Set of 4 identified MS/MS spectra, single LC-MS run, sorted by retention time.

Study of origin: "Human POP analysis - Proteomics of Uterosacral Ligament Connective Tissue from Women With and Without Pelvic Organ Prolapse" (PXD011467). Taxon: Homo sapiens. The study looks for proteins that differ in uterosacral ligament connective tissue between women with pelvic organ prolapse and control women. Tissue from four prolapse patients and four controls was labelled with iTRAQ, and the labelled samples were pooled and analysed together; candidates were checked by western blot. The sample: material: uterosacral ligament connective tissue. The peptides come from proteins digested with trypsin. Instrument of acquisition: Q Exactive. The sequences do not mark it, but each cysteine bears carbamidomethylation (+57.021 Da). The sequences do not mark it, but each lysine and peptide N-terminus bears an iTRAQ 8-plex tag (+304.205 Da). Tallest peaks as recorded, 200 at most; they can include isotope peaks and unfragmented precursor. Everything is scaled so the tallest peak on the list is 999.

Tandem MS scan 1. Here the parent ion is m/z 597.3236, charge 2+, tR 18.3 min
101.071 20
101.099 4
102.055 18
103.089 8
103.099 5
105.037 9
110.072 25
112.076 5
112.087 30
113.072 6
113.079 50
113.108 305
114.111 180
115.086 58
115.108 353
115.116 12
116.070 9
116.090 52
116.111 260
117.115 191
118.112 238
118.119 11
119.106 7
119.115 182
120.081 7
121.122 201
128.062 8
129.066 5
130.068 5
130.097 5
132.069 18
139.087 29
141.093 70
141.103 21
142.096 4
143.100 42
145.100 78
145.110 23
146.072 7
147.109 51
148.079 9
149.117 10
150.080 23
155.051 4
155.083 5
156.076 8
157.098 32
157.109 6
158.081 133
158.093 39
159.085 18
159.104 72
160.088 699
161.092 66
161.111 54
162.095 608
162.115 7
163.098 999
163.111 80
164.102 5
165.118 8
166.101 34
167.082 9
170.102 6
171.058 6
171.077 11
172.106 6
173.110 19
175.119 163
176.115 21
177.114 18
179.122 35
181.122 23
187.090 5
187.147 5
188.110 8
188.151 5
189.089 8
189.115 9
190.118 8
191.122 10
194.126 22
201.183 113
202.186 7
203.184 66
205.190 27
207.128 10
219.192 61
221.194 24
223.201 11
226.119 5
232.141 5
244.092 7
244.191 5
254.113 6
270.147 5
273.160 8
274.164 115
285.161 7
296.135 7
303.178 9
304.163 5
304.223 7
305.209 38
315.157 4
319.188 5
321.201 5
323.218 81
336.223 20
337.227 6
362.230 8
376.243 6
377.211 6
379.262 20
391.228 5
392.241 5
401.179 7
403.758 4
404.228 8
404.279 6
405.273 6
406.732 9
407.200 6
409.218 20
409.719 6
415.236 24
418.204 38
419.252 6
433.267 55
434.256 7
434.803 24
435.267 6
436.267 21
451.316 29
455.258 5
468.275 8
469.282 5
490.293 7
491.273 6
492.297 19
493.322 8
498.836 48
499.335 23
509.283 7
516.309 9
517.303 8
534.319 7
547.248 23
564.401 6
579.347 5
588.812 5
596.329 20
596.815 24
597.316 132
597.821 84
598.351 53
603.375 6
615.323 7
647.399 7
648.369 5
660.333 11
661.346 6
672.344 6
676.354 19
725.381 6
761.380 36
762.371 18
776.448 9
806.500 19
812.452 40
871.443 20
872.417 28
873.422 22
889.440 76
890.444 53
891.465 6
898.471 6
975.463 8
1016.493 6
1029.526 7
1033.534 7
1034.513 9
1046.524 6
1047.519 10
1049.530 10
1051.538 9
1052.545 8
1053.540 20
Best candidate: QTLENER
Reliability: 0.90
Next best: -
Observed mass: 1192.633 Da
Fragment ions: 175.119 y1 | 304.163 y2 | 418.204 y3 | 547.248 y4 | 660.333 y5 | 761.380 y6 | 433.267 b1 | 534.319 b2 | 647.399 b3 | 776.448 b4 | 157.109 y1-H2O | 158.093 y1-NH3 | 401.179 y3-NH3 | 516.309 b2-H2O | 405.273 a1 | 588.812 p-NH3++ | 101.071 immonium Q | 102.055 immonium E | 112.087 immonium R-NH3 | 113.108 reporter | 114.111 reporter | 115.108 reporter | 115.116 reporter | 116.111 reporter | 117.115 reporter | 118.112 reporter | 118.119 reporter | 119.106 reporter | 119.115 reporter | 121.122 reporter

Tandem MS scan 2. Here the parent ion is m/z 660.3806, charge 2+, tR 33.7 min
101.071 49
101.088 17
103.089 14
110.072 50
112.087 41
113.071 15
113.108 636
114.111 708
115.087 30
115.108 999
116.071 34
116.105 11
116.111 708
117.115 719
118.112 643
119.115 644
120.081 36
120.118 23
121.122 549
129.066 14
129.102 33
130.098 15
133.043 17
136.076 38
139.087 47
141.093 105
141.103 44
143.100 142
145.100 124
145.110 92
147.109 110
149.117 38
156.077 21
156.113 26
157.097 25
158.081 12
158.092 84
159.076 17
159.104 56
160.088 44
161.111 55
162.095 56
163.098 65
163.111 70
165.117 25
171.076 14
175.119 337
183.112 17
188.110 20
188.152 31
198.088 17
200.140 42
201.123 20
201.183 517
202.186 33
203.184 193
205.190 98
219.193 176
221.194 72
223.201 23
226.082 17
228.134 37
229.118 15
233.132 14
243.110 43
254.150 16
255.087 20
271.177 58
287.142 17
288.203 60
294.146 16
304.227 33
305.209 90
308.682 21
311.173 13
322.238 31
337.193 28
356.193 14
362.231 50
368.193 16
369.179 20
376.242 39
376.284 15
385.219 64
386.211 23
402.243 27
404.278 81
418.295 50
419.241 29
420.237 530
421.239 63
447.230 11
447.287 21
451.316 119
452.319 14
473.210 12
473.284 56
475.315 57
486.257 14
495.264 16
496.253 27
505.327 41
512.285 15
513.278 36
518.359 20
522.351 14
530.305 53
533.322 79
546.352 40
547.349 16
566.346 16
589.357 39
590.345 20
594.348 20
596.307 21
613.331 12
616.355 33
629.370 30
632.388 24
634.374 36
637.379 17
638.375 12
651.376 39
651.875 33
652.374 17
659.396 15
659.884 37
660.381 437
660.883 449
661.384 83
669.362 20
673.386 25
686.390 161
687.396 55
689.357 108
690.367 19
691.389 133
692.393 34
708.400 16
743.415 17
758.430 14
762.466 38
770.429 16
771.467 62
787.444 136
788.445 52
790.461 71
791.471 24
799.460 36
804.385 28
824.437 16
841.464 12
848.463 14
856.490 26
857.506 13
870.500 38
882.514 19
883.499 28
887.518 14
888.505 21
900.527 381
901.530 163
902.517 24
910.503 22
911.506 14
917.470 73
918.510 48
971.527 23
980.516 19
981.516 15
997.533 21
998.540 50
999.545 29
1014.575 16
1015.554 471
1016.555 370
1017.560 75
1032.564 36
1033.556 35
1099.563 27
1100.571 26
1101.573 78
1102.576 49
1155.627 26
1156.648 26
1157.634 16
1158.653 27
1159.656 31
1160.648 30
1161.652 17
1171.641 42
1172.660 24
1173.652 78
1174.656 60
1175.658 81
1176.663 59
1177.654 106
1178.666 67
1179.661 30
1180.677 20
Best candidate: DLTGVQNLR
Reliability: 0.99
Next best: -
Observed mass: 1318.747 Da
Fragment ions: 175.119 y1 | 288.203 y2 | 402.243 y3 | 530.305 y4 | 629.370 y5 | 686.390 y6 | 787.444 y7 | 900.527 y8 | 420.237 b1 | 533.322 b2 | 634.374 b3 | 691.389 b4 | 790.461 b5 | 918.510 b6 | 1032.564 b7 | 158.092 y1-NH3 | 271.177 y2-NH3 | 385.219 y3-NH3 | 513.278 y4-NH3 | 669.362 y6-NH3 | 770.429 y7-NH3 | 882.514 y8-H2O | 883.499 y8-NH3 | 616.355 b3-H2O | 673.386 b4-H2O | 1015.554 b7-NH3 | 505.327 a2 | 762.466 a5 | 651.376 p-H2O++ | 660.381 p++ | 356.193 int. QNL | 101.071 immonium Q | 112.087 immonium R-NH3 | 113.108 reporter | 114.111 reporter | 115.108 reporter | 116.105 reporter | 116.111 reporter | 117.115 reporter | 118.112 reporter | 119.115 reporter | 120.118 reporter | 121.122 reporter | 421.239 b1 M+1 | 651.875 p-H2O++ M+1 | 652.374 p-H2O++ M+2 | 660.883 p++ M+1 | 661.384 p++ M+2 | 687.396 y6 M+1 | 692.393 b4 M+1 | 788.445 y7 M+1 | 791.471 b5 M+1 | 901.530 y8 M+1 | 1016.555 b7-NH3 M+1 | 1017.560 b7-NH3 M+2
Looks chimeric with: VLDSEGQLR (2+), giving 473.284 y4 | 632.388 b3 | 689.357 y6 | 804.385 y7 | 848.463 b5 | 917.470 y8

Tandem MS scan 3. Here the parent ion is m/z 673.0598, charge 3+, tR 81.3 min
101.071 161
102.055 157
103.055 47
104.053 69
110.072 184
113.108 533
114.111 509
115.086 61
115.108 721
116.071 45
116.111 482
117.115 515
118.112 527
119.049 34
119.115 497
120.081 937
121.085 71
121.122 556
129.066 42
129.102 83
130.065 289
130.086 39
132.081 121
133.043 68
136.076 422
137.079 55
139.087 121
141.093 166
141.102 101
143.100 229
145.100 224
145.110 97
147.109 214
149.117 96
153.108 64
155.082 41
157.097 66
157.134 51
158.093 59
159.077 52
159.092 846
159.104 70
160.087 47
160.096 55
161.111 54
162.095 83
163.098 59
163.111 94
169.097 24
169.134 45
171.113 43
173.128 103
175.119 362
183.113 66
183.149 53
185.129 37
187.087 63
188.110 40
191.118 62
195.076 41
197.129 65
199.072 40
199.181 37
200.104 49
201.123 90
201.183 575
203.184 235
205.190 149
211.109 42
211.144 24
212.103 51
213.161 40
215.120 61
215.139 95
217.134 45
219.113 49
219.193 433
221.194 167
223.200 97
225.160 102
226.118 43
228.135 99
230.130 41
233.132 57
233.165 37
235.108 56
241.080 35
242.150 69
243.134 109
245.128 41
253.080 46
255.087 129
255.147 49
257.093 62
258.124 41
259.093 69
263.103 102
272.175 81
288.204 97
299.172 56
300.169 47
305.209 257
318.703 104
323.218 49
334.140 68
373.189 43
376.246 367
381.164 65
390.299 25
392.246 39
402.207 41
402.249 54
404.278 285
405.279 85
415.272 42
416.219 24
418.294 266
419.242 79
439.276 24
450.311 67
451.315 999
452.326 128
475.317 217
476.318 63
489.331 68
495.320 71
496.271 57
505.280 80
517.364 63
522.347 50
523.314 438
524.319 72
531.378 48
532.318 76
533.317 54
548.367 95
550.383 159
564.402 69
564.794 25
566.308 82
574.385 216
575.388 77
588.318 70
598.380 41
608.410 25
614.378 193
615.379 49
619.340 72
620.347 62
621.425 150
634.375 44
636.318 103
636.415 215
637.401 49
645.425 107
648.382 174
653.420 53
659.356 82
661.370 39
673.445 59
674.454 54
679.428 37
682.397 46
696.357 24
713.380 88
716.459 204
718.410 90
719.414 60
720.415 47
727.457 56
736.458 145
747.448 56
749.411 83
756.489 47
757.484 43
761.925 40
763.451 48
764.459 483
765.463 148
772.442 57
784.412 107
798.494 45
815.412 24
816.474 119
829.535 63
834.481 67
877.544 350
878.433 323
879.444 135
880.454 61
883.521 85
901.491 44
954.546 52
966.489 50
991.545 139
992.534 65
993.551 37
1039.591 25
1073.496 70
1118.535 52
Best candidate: AFIQLWAFDAVK
Reliability: 0.99
Next best: -
Observed mass: 2016.158 Da
Fragment ions: 451.315 y1 | 550.383 y2 | 621.425 y3 | 736.458 y4 | 883.521 y5 | 954.546 y6 | 376.246 b1 | 523.314 b2 | 636.415 b3 | 764.459 b4 | 877.544 b5 | 682.397 y9-H2O++ | 747.448 b4-NH3 | 495.320 a2 | 608.410 a3 | 334.140 int. AFD | 101.071 immonium Q | 159.092 immonium W | 113.108 reporter | 114.111 reporter | 115.108 reporter | 116.111 reporter | 117.115 reporter | 118.112 reporter | 119.115 reporter | 121.122 reporter | 160.096 immonium W M+1 | 524.319 b2 M+1 | 765.463 b4 M+1

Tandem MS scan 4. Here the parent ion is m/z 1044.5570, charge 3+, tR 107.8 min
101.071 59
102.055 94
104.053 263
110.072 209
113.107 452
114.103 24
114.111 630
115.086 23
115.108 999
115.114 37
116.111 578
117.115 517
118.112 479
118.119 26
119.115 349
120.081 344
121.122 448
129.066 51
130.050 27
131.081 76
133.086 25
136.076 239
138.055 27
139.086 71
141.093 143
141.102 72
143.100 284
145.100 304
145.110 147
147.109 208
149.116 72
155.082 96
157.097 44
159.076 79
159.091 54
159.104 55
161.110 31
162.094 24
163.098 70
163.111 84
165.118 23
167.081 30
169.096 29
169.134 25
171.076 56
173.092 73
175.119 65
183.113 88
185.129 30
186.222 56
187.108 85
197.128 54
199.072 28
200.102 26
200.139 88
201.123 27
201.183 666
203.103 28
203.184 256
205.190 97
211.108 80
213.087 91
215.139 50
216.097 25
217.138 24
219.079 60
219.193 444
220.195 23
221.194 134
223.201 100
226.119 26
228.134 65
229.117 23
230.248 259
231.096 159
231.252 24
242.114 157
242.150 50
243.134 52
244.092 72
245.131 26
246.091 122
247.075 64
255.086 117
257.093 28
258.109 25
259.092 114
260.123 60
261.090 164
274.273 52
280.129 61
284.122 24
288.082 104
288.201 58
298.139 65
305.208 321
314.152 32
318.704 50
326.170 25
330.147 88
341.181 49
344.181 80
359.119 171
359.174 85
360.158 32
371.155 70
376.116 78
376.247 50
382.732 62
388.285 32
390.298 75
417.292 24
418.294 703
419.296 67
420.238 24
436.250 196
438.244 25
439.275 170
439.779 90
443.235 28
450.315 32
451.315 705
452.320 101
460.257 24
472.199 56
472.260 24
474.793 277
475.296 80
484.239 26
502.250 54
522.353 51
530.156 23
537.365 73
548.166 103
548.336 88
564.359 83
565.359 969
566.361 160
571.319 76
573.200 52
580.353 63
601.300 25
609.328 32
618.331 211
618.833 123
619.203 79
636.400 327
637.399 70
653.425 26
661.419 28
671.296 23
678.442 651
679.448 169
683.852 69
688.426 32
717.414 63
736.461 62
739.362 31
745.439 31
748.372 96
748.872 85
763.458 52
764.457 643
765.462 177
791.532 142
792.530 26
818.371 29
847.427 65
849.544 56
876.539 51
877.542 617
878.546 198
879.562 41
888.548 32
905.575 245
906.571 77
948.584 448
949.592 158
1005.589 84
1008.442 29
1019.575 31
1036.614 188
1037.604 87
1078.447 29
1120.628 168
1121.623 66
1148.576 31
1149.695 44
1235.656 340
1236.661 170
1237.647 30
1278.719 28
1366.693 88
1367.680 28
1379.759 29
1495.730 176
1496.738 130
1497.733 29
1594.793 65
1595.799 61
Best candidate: LFAQLAGDDMEVSATELMNILNK
Reliability: 0.99
Next best: -
Observed mass: 3130.649 Da
Fragment ions: 451.315 y1 | 678.442 y3 | 791.532 y4 | 905.575 y5 | 1036.614 y6 | 1149.695 y7 | 1278.719 y8 | 1379.759 y9 | 418.294 b1 | 565.359 b2 | 636.400 b3 | 764.457 b4 | 877.542 b5 | 948.584 b6 | 1005.589 b7 | 1120.628 b8 | 1235.656 b9 | 1366.693 b10 | 1495.730 b11 | 1594.793 b12 | 548.336 y2-NH3 | 661.419 y3-NH3 | 888.548 y5-NH3 | 1019.575 y6-NH3 | 717.414 y10-NH3++ | 390.298 a1 | 537.365 a2 | 736.461 a4 | 849.544 a5 | 129.066 int. AG | 131.081 int. SA-CO | 155.082 int. AT-H2O | 159.076 int. SA | 169.096 int. VS-H2O | 173.092 int. AT | 185.129 int. LA | 187.108 int. VS | 200.102 int. AQ | 200.139 int. NI-CO | 201.123 int. EV-CO | 203.103 int. TE-CO | 211.108 int. EV-H2O | 213.087 int. TE-H2O | 215.139 int. EL-CO | 217.138 int. LM-CO | 219.079 int. DM-CO | 228.134 int. NI | 229.117 int. EV | 231.096 int. TE | 242.114 int. SAT-H2O | 242.150 int. QL | 243.134 int. EL | 244.092 int. AGD | 245.131 int. LM | 246.091 int. MN | 247.075 int. DM | 260.123 int. SAT | 261.090 int. ME | 288.082 int. GDD | 326.170 int. TEL-H2O | 344.181 int. TEL | 359.119 int. AGDD | 359.174 int. LMN | 360.158 int. MEV | 376.116 int. DME | 460.257 int. FAQL | 472.260 int. LMNI | 101.071 immonium Q | 102.055 immonium E | 104.053 immonium M | 113.107 reporter | 114.103 reporter | 114.111 reporter | 115.108 reporter | 115.114 reporter | 116.111 reporter | 117.115 reporter | 118.112 reporter | 118.119 reporter | 119.115 reporter | 121.122 reporter | 419.296 b1 M+1 | 452.320 y1 M+1 | 566.361 b2 M+1 | 637.399 b3 M+1 | 679.448 y3 M+1 | 765.462 b4 M+1 | 792.530 y4 M+1 | 878.546 b5 M+1 | 906.571 y5 M+1 | 949.592 b6 M+1 | 1121.623 b8 M+1 | 1236.661 b9 M+1 | 1496.738 b11 M+1 | 1497.733 b11 M+2 | 1595.799 b12 M+1